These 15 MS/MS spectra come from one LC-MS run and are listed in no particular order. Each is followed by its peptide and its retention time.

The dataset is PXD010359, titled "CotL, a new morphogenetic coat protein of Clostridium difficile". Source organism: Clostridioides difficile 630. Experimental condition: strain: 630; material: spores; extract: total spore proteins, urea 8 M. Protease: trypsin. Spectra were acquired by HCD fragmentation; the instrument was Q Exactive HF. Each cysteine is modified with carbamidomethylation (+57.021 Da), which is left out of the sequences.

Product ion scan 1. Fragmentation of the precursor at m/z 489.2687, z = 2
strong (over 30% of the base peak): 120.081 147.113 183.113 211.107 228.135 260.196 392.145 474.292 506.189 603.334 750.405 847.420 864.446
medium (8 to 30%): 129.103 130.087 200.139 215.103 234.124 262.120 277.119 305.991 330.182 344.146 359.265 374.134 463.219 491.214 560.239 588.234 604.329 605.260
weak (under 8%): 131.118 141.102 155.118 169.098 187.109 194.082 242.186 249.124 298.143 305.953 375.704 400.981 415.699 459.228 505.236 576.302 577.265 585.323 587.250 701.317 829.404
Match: LNFEDVIK
Chance of being right: 99%
Peak identities: 147.113 y1 +K, 260.196 y2 +I, 359.265 y3 +V, 474.292 y4 +D, 603.334 y5 +E, 750.405 y6 +F, 375.704 y6 2+, 864.446 y7 +N, 228.135 b2 +LN, 129.103 y1-H2O, 130.087 y1-NH3, 242.186 y2-H2O, 585.323 y5-H2O, 847.420 y7-NH3, 211.107 b2-NH3, 701.317 b6-NH3, 200.139 a2, 187.109 DV-CO internal, 215.103 DV internal, 234.124 NF-CO internal, 249.124 FE-CO internal, 262.120 NF internal, 277.119 FE internal, 344.146 EDV internal, 374.134 FED-H2O internal, 392.145 FED internal, 491.214 FEDV internal, 506.189 NFED internal, 120.081 imm. F
RT: 68.8 min

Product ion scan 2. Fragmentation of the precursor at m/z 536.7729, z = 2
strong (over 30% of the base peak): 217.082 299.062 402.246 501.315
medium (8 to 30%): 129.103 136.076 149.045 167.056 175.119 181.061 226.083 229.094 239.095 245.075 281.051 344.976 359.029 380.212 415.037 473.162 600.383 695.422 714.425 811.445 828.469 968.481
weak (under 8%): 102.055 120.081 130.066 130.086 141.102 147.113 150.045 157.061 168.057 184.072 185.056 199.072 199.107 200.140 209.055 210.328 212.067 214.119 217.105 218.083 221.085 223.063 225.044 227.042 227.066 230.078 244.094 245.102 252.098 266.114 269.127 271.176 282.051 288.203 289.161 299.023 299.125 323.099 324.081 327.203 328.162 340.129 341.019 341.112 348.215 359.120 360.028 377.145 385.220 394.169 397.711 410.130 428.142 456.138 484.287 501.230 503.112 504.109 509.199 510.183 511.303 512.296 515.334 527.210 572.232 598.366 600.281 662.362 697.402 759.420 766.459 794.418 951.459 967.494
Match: DENNVVNLR
Chance of being right: 99%
Peak identities: 175.119 y1 +R, 288.203 y2 +L, 402.246 y3 +N, 501.315 y4 +V, 600.383 y5 +V, 714.425 y6 +N, 828.469 y7 +N, 245.075 b2 +DE, 359.120 b3 +N, 473.162 b4 +N, 572.232 b5 +V, 271.176 y2-NH3, 385.220 y3-NH3, 484.287 y4-NH3, 697.402 y6-NH3, 811.445 y7-NH3, 227.066 b2-H2O, 341.112 b3-H2O, 456.138 b4-NH3, 217.082 a2, 327.203 VNL internal, 328.162 NNV internal, 102.055 imm. E
Probably co-isolated: ENAPM(+15.99)IIGGR (2+, m/z 537.27): 244.094 b2, 289.161 y3, 515.334 y5, 662.362 y6, 759.420 y7
RT: 37.4 min

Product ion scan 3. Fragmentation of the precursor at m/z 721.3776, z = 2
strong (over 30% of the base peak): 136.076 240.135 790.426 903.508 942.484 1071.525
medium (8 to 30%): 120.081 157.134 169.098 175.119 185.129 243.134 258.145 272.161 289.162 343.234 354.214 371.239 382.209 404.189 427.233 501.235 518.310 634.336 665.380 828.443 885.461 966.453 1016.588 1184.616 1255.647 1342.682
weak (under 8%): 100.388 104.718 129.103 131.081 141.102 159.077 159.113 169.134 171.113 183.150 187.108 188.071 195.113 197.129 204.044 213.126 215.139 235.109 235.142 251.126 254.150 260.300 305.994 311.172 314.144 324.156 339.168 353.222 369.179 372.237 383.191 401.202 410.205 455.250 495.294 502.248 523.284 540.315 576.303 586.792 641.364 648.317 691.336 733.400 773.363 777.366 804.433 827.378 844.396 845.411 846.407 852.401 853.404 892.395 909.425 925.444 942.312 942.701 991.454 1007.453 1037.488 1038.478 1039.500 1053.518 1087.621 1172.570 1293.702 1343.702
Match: VSALEGGYFFPVR
Chance of being right: 99%
Peak identities: 175.119 y1 +R, 371.239 y3 +PV, 518.310 y4 +F, 665.380 y5 +F, 828.443 y6 +Y, 885.461 y7 +G, 942.484 y8 +G, 1184.616 y10 +LE, 1255.647 y11 +A, 1342.682 y12 +S, 187.108 b2 +VS, 258.145 b3 +A, 1071.525 b10, 354.214 y3-NH3, 169.098 b2-H2O, 240.135 b3-H2O, 353.222 b4-H2O, 1053.518 b10-H2O, 159.113 a2, 131.081 SA-CO internal, 157.134 AL-CO internal, 159.077 SA internal, 169.134 PV-CO internal, 185.129 AL internal, 197.129 PV internal, 215.139 LE-CO internal, 243.134 LE internal, 254.150 SAL-H2O internal, 272.161 SAL internal, 401.202 SALE internal, 120.081 imm. F, 136.076 imm. Y
Probably co-isolated: LGANAILGVSMAVAR (2+, m/z 721.91): 171.113 b2, 427.233 b5, 540.315 b6, 634.336 y6, 733.400 y7, 790.426 y8, 903.508 y9, 1016.588 y10
RT: 84.6 min

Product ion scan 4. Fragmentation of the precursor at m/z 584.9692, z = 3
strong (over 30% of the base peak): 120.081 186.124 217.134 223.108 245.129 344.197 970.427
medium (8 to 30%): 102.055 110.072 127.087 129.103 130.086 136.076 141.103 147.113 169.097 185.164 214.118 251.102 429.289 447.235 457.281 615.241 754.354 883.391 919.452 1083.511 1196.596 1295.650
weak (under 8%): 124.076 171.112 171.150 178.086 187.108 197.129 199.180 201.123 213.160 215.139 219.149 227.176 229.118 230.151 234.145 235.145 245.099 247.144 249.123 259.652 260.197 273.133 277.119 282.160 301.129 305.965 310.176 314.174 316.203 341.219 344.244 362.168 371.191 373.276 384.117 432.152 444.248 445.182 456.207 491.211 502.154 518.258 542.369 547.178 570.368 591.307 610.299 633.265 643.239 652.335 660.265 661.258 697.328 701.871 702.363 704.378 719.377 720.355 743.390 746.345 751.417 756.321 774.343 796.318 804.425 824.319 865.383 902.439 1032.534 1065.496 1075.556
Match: NVPFVILSEGSYHYK
Chance of being right: 99%
Peak identities: 147.113 y1 +K, 310.176 y2 +Y, 447.235 y3 +H, 610.299 y4 +Y, 697.328 y5 +S, 754.354 y6 +G, 883.391 y7 +E, 970.427 y8 +S, 1083.511 y9 +L, 1196.596 y10 +I, 214.118 b2 +NV, 129.103 y1-H2O, 130.086 y1-NH3, 865.383 y7-H2O, 1065.496 y9-H2O, 186.124 a2, 344.197 VPF internal, 445.182 GSYH internal, 457.281 PFVI internal, 570.368 PFVIL internal, 102.055 imm. E, 110.072 imm. H, 120.081 imm. F, 136.076 imm. Y
RT: 74.2 min

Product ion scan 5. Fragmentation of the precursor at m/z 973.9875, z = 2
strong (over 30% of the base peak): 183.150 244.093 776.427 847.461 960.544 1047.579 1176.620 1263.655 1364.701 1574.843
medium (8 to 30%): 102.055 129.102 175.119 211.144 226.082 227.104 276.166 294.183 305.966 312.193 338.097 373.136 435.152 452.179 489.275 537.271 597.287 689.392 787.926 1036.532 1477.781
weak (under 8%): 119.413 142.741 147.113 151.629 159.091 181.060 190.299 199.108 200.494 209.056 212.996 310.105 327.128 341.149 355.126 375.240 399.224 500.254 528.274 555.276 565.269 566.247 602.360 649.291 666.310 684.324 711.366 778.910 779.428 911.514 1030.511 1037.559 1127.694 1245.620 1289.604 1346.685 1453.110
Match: ENEPITSESIASSLNVTR
Chance of being right: 99%
Peak identities: 175.119 y1 +R, 276.166 y2 +T, 375.240 y3 +V, 489.275 y4 +N, 602.360 y5 +L, 689.392 y6 +S, 776.427 y7 +S, 847.461 y8 +A, 960.544 y9 +I, 1047.579 y10 +S, 1176.620 y11 +E, 1263.655 y12 +S, 1364.701 y13 +T, 1477.781 y14 +I, 1574.843 y15 +P, 787.926 y15 2+, 244.093 b2 +EN, 373.136 b3 +E, 684.324 b6 +PIT, 1346.685 y13-H2O, 778.910 y15-H2O 2+, 226.082 b2-H2O, 355.126 b3-H2O, 452.179 b4-H2O, 565.269 b5-H2O, 566.247 b5-NH3, 666.310 b6-H2O, 102.055 a1, 183.150 PI-CO internal, 199.108 EP-CO internal, 211.144 PI internal, 227.104 EP internal, 294.183 PIT-H2O internal, 312.193 PIT internal, 399.224 PITS internal
RT: 68.4 min

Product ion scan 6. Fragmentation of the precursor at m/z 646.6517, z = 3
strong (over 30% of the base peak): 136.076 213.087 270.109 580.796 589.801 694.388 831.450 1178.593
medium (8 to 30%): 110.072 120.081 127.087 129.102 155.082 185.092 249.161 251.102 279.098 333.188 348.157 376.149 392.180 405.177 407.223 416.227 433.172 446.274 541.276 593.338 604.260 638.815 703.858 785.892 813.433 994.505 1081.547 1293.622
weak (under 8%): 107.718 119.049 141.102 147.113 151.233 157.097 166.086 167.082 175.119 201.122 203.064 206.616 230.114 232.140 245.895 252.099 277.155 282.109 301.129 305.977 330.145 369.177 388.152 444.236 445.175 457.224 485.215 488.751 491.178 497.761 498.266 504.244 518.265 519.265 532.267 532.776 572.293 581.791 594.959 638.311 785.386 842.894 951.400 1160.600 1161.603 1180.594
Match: VGPDYIDPSYHTFITGR
Chance of being right: 99%
Peak identities: 175.119 y1 +R, 232.140 y2 +G, 333.188 y3 +T, 446.274 y4 +I, 593.338 y5 +F, 694.388 y6 +T, 831.450 y7 +H, 416.227 y7 2+, 994.505 y8 +Y, 497.761 y8 2+, 1081.547 y9 +S, 541.276 y9 2+, 1178.593 y10 +P, 589.801 y10 2+, 1293.622 y11 +D, 703.858 y12 2+ +I, 785.386 y13 2+ +Y, 842.894 y14 2+ +D, 157.097 b2 +VG, 369.177 b4 +PD, 813.433 y7-H2O, 407.223 y7-H2O 2+, 488.751 y8-H2O 2+, 532.267 y9-H2O 2+, 580.796 y10-H2O 2+, 638.311 y11-H2O 2+, 129.102 a2, 127.087 GP-CO internal, 155.082 GP internal, 167.082 PS-H2O internal, 185.092 PS internal, 213.087 PD internal, 249.161 YI-CO internal, 251.102 SY internal, 270.109 GPD internal, 277.155 YI internal, 279.098 DY internal, 301.129 YH internal, 330.145 PSY-H2O internal, 348.157 PSY internal, 376.149 PDY internal, 392.180 DYI internal, 433.172 GPDY internal, 485.215 PSYH internal, 604.260 PDYID internal, 110.072 imm. H, 120.081 imm. F, 136.076 imm. Y
RT: 69.6 min

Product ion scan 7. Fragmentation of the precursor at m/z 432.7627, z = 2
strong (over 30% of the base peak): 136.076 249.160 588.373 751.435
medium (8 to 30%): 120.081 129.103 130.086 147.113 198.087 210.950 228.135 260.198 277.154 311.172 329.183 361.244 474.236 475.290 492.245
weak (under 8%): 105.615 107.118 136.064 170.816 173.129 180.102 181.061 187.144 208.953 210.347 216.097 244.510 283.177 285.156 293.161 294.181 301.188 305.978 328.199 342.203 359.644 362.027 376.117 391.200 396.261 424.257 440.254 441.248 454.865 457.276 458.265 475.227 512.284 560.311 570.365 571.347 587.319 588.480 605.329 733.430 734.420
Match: IYINTIK
Chance of being right: 99%
Peak identities: 147.113 y1 +K, 260.198 y2 +I, 361.244 y3 +T, 475.290 y4 +N, 588.373 y5 +I, 751.435 y6 +Y, 277.154 b2 +IY, 605.329 b5 +INT, 129.103 y1-H2O, 130.086 y1-NH3, 457.276 y4-H2O, 458.265 y4-NH3, 570.365 y5-H2O, 571.347 y5-NH3, 733.430 y6-H2O, 734.420 y6-NH3, 587.319 b5-H2O, 249.160 a2, 424.257 precursor-NH3 2+, 198.087 NT-H2O internal, 216.097 NT internal, 228.135 IN internal, 311.172 INT-H2O internal, 329.183 INT internal, 391.200 YIN internal, 492.245 YINT internal, 136.076 imm. Y
RT: 42.9 min

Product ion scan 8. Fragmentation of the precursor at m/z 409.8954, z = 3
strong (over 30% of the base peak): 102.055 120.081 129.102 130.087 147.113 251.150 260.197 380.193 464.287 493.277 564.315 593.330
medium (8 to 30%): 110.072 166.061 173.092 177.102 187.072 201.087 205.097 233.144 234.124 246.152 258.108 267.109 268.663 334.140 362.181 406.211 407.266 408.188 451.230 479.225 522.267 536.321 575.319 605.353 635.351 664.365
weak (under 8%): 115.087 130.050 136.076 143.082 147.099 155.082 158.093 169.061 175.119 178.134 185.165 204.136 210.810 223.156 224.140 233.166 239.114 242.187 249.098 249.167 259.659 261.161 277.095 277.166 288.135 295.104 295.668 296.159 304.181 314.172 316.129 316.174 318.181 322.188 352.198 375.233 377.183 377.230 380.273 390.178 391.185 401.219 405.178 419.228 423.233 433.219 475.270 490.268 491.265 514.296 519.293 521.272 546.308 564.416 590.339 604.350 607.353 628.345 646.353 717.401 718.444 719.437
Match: LHELAAEGFIK
Chance of being right: 99%
Peak identities: 147.113 y1 +K, 260.197 y2 +I, 407.266 y3 +F, 204.136 y3 2+, 464.287 y4 +G, 593.330 y5 +E, 664.365 y6 +A, 251.150 b2 +LH, 380.193 b3 +E, 493.277 b4 +L, 564.315 b5 +A, 635.351 b6 +A, 318.181 b6 2+, 129.102 y1-H2O, 130.087 y1-NH3, 242.187 y2-H2O, 575.319 y5-H2O, 646.353 y6-H2O, 362.181 b3-H2O, 475.270 b4-H2O, 546.308 b5-H2O, 223.156 a2, 352.198 a3, 536.321 a5, 607.353 a6, 115.087 AA-CO internal, 143.082 AA internal, 169.061 EG-H2O internal, 173.092 AE-CO internal, 177.102 GF-CO internal, 187.072 EG internal, 201.087 AE internal, 205.097 GF internal, 233.166 FI-CO internal, 239.114 HE-CO internal, 249.098 HE-H2O internal, 258.108 AEG internal, 261.161 FI internal, 267.109 HE internal, 296.159 ELA-H2O internal, 314.172 ELA internal, 316.129 EGF-H2O internal, 334.140 EGF internal, 405.178 AEGF internal, 451.230 HELA internal, 102.055 imm. E, 110.072 imm. H, 120.081 imm. F
RT: 50.8 min

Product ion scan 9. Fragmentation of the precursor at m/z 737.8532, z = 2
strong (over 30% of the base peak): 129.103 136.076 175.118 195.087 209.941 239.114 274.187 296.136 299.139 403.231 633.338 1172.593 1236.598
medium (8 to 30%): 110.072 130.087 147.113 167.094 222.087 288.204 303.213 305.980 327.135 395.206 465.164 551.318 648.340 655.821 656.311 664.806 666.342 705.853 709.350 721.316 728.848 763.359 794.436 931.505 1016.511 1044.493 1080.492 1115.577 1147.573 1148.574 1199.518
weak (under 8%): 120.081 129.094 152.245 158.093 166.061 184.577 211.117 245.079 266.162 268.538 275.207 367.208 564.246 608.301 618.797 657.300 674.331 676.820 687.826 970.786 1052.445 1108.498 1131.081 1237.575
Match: THGVGM(+15.99)ISEEDRK
Chance of being right: 98%
Peak identities: 147.113 y1 +K, 303.213 y2 +R, 763.359 y6, 1080.492 y9 +GM(+15.99)I, 1236.598 y11 +GV, 618.797 y11 2+, 239.114 b2 +TH, 296.136 b3 +G, 395.206 b4 +V, 664.806 b12 2+, 129.103 y1-H2O, 130.087 y1-NH3, 1115.577 y10-CH4SO, 1172.593 y11-CH4SO, 1108.498 b11-CH4SO, 211.117 a2, 367.208 a4, 705.853 precursor-CH4SO 2+, 728.848 precursor-H2O 2+, 110.072 imm. H
RT: 16.3 min

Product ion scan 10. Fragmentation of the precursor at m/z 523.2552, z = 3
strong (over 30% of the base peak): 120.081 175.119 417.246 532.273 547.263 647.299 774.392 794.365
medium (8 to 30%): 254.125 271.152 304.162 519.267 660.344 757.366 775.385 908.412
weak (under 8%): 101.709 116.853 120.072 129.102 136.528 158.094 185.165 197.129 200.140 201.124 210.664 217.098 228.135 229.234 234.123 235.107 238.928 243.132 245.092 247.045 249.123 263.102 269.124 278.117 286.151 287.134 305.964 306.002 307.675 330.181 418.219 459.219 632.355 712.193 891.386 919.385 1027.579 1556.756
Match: NRFEINFDDIER
Chance of being right: 99%
Peak identities: 175.119 y1 +R, 304.162 y2 +E, 417.246 y3 +I, 532.273 y4 +D, 647.299 y5 +D, 794.365 y6 +F, 908.412 y7 +N, 271.152 b2 +NR, 418.219 b3 +F, 547.263 b4 +E, 660.344 b5 +I, 774.392 b6 +N, 158.094 y1-NH3, 286.151 y2-H2O, 287.134 y2-NH3, 891.386 y7-NH3, 254.125 b2-NH3, 757.366 b6-NH3, 519.267 a4, 632.355 a5, 200.140 IN-CO internal, 228.135 IN internal, 235.107 FD-CO internal, 263.102 FD internal, 120.081 imm. F
RT: 66.3 min

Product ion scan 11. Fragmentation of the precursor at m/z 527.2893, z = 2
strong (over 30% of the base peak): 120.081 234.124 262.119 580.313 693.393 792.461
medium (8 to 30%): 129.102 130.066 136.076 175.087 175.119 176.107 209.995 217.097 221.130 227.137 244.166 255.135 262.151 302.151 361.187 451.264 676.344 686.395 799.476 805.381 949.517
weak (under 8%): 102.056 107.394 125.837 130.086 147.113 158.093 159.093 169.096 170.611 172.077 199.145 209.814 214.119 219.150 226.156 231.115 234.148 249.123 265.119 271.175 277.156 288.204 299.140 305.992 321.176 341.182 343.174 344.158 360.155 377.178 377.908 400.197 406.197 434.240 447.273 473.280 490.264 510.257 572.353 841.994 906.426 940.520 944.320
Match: NFVLEYLR
Chance of being right: 99%
Peak identities: 175.119 y1 +R, 288.204 y2 +L, 451.264 y3 +Y, 580.313 y4 +E, 693.393 y5 +L, 792.461 y6 +V, 262.119 b2 +NF, 361.187 b3 +V, 158.093 y1-NH3, 271.175 y2-NH3, 434.240 y3-NH3, 343.174 b3-H2O, 344.158 b3-NH3, 234.124 a2, 277.156 YL internal, 406.197 LEY internal, 102.056 imm. E, 120.081 imm. F, 136.076 imm. Y
RT: 77.6 min

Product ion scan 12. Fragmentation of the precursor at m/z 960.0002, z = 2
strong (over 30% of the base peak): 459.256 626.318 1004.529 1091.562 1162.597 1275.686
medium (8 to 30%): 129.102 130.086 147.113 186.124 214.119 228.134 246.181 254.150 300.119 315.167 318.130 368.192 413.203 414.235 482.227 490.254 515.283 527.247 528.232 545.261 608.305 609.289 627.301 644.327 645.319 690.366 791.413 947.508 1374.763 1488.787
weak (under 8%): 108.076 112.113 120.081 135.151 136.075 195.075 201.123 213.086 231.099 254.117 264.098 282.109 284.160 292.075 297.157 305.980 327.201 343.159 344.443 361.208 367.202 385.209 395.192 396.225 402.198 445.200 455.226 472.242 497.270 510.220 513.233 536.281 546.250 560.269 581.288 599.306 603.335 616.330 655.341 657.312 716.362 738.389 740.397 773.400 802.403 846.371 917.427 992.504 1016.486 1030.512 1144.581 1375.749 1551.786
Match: ETSLNVIASGGVTSIEDVK
Chance of being right: 99%
Peak identities: 147.113 y1 +K, 246.181 y2 +V, 361.208 y3 +D, 490.254 y4 +E, 603.335 y5 +I, 690.366 y6 +S, 791.413 y7 +T, 947.508 y9 +GV, 1004.529 y10 +G, 1091.562 y11 +S, 1162.597 y12 +A, 1275.686 y13 +I, 1374.763 y14 +V, 1488.787 y15 +N, 231.099 b2 +ET, 318.130 b3 +S, 545.261 b5 +LN, 644.327 b6 +V, 129.102 y1-H2O, 130.086 y1-NH3, 472.242 y4-H2O, 773.400 y7-H2O, 1144.581 y12-H2O, 213.086 b2-H2O, 300.119 b3-H2O, 413.203 b4-H2O, 527.247 b5-H2O, 528.232 b5-NH3, 626.318 b6-H2O, 627.301 b6-NH3, 740.397 b7-NH3, 616.330 a6, 186.124 NV-CO internal, 201.123 SL internal, 214.119 NV internal, 228.134 LN internal, 297.157 SLN-H2O internal, 315.167 SLN internal, 327.201 LNV internal, 414.235 SLNV internal
RT: 77.2 min

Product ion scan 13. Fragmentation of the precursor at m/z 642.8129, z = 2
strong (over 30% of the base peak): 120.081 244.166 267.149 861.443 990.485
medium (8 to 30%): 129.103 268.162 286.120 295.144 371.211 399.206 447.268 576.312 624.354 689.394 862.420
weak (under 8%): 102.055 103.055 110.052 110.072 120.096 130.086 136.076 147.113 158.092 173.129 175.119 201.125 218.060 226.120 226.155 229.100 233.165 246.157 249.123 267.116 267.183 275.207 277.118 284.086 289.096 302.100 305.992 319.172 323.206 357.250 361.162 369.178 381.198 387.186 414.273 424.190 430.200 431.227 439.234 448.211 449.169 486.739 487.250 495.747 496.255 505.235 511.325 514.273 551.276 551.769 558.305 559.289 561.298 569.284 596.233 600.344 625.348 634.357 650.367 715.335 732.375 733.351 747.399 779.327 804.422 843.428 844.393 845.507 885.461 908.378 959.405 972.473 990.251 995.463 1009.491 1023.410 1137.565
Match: FFEGDIEGSRK
Chance of being right: 99%
Peak identities: 147.113 y1 +K, 447.268 y4 +GSR, 576.312 y5 +E, 689.394 y6 +I, 804.422 y7 +D, 861.443 y8 +G, 431.227 y8 2+, 990.485 y9 +E, 495.747 y9 2+, 1137.565 y10 +F, 569.284 y10 2+, 295.144 b2 +FF, 424.190 b3 +E, 596.233 b5 +GD, 129.103 y1-H2O, 130.086 y1-NH3, 558.305 y5-H2O, 559.289 y5-NH3, 843.428 y8-H2O, 972.473 y9-H2O, 486.739 y9-H2O 2+, 267.149 a2, 249.123 FE-CO internal, 277.118 FE internal, 284.086 EGD-H2O internal, 302.100 EGD internal, 387.186 IEGS internal, 449.169 FEGD internal, 102.055 imm. E, 120.081 imm. F
RT: 35.9 min

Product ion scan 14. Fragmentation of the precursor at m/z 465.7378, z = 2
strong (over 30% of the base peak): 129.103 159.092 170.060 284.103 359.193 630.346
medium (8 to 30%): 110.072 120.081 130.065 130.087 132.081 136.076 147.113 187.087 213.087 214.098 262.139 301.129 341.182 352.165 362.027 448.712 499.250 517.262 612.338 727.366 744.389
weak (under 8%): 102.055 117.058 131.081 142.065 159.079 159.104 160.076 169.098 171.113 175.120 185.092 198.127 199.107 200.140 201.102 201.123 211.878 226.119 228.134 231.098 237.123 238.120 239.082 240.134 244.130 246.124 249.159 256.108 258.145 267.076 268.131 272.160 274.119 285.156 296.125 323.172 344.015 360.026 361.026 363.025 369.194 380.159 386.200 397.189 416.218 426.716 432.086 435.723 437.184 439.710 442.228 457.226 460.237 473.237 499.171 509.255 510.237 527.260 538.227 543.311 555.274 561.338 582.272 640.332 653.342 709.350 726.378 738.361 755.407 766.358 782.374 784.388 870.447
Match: WNLGTPDK
Chance of being right: 99%
Peak identities: 147.113 y1 +K, 262.139 y2 +D, 359.193 y3 +P, 460.237 y4 +T, 517.262 y5 +G, 630.346 y6 +L, 744.389 y7 +N, 301.129 b2 +WN, 129.103 y1-H2O, 130.087 y1-NH3, 244.130 y2-H2O, 341.182 y3-H2O, 442.228 y4-H2O, 499.250 y5-H2O, 612.338 y6-H2O, 726.378 y7-H2O, 727.366 y7-NH3, 284.103 b2-NH3, 397.189 b3-NH3, 766.358 b7-H2O, 457.226 precursor-NH3 2+, 171.113 LG internal, 185.092 PD-CO internal, 199.107 TP internal, 200.140 NL-CO internal, 213.087 PD internal, 228.134 NL internal, 272.160 LGT internal, 285.156 NLG internal, 159.092 imm. W
RT: 42.4 min

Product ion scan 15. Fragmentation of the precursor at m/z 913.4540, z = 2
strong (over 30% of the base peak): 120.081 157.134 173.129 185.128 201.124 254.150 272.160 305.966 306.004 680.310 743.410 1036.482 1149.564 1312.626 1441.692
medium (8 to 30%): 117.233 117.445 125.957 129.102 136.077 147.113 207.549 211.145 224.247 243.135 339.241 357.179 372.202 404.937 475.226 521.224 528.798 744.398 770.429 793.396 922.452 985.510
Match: ALSIEYLNEICEMLK
Chance of being right: 99%
Peak identities: 147.113 y1 +K, 680.310 y5, 793.396 y6 +I, 1036.482 y8 +NE, 1149.564 y9 +L, 1312.626 y10 +Y, 185.128 b2 +AL, 272.160 b3 +S, 129.102 y1-H2O, 254.150 b3-H2O, 157.134 a2, 173.129 LS-CO internal, 201.124 LS internal, 243.135 IE internal, 357.179 LNE internal, 136.077 imm. Y
RT: 100.2 min